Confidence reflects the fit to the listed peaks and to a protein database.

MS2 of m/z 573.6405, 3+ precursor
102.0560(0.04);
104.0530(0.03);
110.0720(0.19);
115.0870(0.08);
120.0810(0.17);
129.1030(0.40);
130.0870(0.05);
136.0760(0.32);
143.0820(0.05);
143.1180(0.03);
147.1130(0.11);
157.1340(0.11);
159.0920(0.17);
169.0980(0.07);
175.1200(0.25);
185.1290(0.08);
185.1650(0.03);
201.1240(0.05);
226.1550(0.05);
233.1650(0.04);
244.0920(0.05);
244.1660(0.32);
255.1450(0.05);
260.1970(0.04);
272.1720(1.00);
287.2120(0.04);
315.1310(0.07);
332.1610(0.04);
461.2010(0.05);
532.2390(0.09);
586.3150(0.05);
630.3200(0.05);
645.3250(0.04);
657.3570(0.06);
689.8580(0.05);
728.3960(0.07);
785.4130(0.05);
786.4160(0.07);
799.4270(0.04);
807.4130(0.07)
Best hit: FKPAYEAIAAAGDAVPK, secure
Molecular formula: C80H123N19O23
Error: -2.5 ppm
Intensity explained: 47%
Cleavages seen: 8 of 16
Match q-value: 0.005
Protein's organism: Neurospora crassa
Fragment annotation:
147.1130 y1
244.1660 y2
586.3150 y6
657.3570 y7
728.3960 y8
799.4270 y9
786.4160 y16(2+)
807.4130 b7
129.1030 y1-H2O
130.0870 y1-NH3
226.1550 y2-H2O
244.0920 internal AGD
315.1310 internal AAGD
332.1610 internal PAY
461.2010 internal PAYE
532.2390 internal PAYEA
645.3250 internal PAYEAI
102.0560 imm. E
120.0810 imm. F
136.0760 imm. Y

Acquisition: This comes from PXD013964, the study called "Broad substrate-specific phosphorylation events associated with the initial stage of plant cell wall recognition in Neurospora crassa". The biological material was derived from Neurospora crassa. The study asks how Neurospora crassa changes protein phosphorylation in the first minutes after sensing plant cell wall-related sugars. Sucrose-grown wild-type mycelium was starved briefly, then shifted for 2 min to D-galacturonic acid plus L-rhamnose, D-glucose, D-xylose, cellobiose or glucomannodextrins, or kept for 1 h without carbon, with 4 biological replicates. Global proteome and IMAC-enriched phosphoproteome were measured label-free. Experimental condition: strain: FGSC 2489; genotype: wild type; medium: Vogel's salts, pre-grown on 2% sucrose; treatment: D-xylose; dose: 2 mM; time: 2 minute. Cleavage enzyme: trypsin. The instrument used was Q Exactive.